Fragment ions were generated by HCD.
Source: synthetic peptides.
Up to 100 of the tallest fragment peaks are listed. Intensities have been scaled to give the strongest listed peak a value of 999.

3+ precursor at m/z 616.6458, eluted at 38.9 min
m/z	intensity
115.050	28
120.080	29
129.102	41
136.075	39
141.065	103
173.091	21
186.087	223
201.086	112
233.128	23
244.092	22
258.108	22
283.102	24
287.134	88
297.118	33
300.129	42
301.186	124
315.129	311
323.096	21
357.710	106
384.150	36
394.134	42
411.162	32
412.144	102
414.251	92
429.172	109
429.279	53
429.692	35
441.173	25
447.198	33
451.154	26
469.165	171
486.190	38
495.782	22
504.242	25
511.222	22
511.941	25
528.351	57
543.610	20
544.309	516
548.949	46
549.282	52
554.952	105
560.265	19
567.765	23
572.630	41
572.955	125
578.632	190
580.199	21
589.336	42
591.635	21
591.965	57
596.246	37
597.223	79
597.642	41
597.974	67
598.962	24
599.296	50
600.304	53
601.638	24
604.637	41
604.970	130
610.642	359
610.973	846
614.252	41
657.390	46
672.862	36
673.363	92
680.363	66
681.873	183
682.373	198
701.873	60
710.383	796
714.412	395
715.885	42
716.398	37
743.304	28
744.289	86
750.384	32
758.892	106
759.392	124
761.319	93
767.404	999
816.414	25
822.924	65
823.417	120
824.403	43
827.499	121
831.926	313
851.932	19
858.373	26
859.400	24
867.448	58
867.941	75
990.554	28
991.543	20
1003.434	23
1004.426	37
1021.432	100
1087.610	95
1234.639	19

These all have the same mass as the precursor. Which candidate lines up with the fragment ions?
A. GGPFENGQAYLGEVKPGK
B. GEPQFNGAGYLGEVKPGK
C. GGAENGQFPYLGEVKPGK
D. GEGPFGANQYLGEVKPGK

GGAENGQFPYLGEVKPGK, listed as C. Compare the matched b and y ions: 14 for A, 12 for B, 26 for C and 13 for D.

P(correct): 0.99
Fragment ions:
ion	m/z
b2	115.050
immonium F	120.080
y1-H2O	129.102
immonium Y	136.075
internal AE-CO	173.091
b3	186.087
internal AE	201.086
internal EN	244.092
internal GAE	258.108
a4	287.134
b4-H2O	297.118
internal NGQ	300.129
y3	301.186
b4	315.129
y7++	357.710
b5-H2O	411.162
b5-NH3	412.144
y8++	414.251
b5	429.172
y4	429.279
internal NGQF	447.198
b6-NH3	469.165
b6	486.190
y9++	495.782
y5	528.351
y10++	544.309
y15+++	554.952
y16+++	578.632
b7-H2O	596.246
b7-NH3	597.223
y17+++	597.642
y17+++ isotope	597.974
precursor-H2O+++	610.642
precursor-NH3+++	610.973
b7	614.252
y6	657.390
y12-H2O++	672.862
y12-NH3++	673.363
y12++	681.873
y12++ isotope	682.373
y13-NH3++	701.873
y13++	710.383
y7	714.412
b8-H2O	743.304
b8-NH3	744.289
y14-NH3++	758.892
y14-NH3++ isotope	759.392
b8	761.319
y14++	767.404
y15-H2O++	822.924
y15-NH3++	823.417
y8	827.499
y15++	831.926
b9	858.373
y16++	867.448
y9	990.554
b10	1021.432
y10	1087.610